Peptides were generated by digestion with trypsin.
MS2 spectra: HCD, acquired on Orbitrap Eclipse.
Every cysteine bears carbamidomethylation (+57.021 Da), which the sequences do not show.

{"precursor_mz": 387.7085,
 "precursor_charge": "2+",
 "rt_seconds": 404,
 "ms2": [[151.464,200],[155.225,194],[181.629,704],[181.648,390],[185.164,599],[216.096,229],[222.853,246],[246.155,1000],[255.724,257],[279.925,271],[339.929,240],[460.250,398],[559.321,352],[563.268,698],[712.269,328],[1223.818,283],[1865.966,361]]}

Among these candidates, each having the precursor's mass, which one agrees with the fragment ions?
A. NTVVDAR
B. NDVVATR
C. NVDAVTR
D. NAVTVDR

Option A: NTVVDAR. Matches (b and y ions) = 4 for A, 0 for B, 0 for C and 0 for D.

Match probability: 98%
Fragment ions:
246.155	y2
460.250	y4
559.321	y5
216.096	b2